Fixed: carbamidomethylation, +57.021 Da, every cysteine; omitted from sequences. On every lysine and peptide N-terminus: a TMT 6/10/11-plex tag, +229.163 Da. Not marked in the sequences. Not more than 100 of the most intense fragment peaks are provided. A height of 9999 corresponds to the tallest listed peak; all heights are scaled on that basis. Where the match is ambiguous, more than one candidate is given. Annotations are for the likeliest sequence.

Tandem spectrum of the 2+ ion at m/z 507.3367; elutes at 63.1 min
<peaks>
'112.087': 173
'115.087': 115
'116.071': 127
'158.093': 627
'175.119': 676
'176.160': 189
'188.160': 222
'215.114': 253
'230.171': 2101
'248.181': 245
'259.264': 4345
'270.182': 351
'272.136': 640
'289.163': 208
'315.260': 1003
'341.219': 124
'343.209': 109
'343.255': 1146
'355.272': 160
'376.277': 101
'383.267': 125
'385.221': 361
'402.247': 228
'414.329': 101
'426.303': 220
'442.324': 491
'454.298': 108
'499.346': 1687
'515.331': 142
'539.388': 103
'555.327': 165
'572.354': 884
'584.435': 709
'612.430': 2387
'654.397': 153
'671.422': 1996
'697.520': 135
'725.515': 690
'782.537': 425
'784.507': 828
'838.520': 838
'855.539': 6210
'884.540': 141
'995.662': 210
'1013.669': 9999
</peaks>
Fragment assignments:
m/z 112.087: imm(R-NH3)
m/z 158.093: y1-NH3
m/z 175.119: y1
m/z 215.114: y2-NH3
m/z 230.171: tag ion
m/z 270.182: internal VGL
m/z 272.136: y3-NH3
m/z 289.163: y3
m/z 315.260: a1
m/z 341.219: internal GLLG
m/z 343.255: b1
m/z 383.267: internal VGLL
m/z 385.221: y4-NH3
m/z 402.247: y4
m/z 414.329: a2
m/z 442.324: b2
m/z 499.346: b3
m/z 515.331: y5
m/z 555.327: y6-NH3
m/z 572.354: y6
m/z 584.435: a4
m/z 612.430: b4
m/z 654.397: y7-NH3
m/z 671.422: y7
m/z 697.520: a5
m/z 725.515: b5
m/z 782.537: b6
m/z 1013.669: prec
First choice: IVGLLGGR (99%)
PTMs: only the fixed ones
Elemental formula: C43[13C]4H85N12[15N]O11
Mass error: -0.7 ppm
Cleavages seen: 7 of 7
Species: Bacillus subtilis
Neutral mass: 1012.659 Da
Stretches of unproven order: none

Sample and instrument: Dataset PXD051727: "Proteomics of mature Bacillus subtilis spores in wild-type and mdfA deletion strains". The sample is from Bacillus subtilis PY79. Spores lysed in 8 M urea, reduced with TCEP, alkylated with chloroacetamide, digested with LysC and trypsin, C18 desalted, TMT10plex labelled, high-pH reversed-phase fractionated into 8 fractions; nano-UPLC C18 with Orbitrap Fusion Lumos HCD data-dependent acquisition. Experimental condition: strain: PY79; material: mature spores; extract: high pH reversed-phase peptide fraction; fraction: 8. Protein digestion was performed with trypsin.